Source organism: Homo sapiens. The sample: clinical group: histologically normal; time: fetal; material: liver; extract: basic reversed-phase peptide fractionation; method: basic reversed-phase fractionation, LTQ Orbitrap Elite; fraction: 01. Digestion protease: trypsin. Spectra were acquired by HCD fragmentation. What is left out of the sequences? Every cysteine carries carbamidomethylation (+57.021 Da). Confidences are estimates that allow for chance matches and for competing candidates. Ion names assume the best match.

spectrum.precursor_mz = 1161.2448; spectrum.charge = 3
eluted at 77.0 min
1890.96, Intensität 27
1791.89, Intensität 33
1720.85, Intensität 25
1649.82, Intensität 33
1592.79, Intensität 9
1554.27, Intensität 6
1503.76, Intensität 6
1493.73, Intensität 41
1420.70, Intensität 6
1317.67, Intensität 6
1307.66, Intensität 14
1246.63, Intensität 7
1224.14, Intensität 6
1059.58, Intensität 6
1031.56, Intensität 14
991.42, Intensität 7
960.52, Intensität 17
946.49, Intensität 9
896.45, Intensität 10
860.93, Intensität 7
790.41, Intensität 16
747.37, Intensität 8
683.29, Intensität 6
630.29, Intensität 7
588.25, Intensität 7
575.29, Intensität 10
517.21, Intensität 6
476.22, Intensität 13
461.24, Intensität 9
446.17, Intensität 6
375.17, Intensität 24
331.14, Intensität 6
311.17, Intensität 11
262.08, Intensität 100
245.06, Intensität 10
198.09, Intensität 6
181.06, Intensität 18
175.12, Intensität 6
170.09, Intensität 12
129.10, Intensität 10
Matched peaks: 175.12 -> y(1); 198.09 -> b(2)-CH4SO; 245.06 -> b(2)-NH3; 262.08 -> b(2); 311.17 -> b(3)-CH4SO; 331.14 -> internal CAV; 375.17 -> b(3); 446.17 -> internal DCAV; 461.24 -> y(4); 476.22 -> b(4); 575.29 -> y(5); 747.37 -> y(14)++; 790.41 -> y(7); 860.93 -> y(17)++; 896.45 -> y(18)++; 960.52 -> y(9); 1031.56 -> y(10); 1224.14 -> y(24)++; 1307.66 -> y(12); 1493.73 -> y(14); 1503.76 -> y(30)++; 1554.27 -> y(31)++; 1592.79 -> y(15); 1649.82 -> y(16); 1720.85 -> y(17); 1791.89 -> y(18); 1890.96 -> y(19)
Proposed peptide: NM[Oxidation]ITGTSQADCAVLIVAAGVGEFEAGISKNGQTR
Confidence: 0.99
Modified residues: oxidation on M2; Formula: C145H241N43O52S2; Theoretical neutral mass: 3480.6977 Da; Bonds covered: 17 of 33; Measured neutral mass: 3480.713 Da; Order taken from the database: N1-M2, G5-D10, C11-I15, G21-E22, F23-E24, G26-I27, S28-K29, G31-T33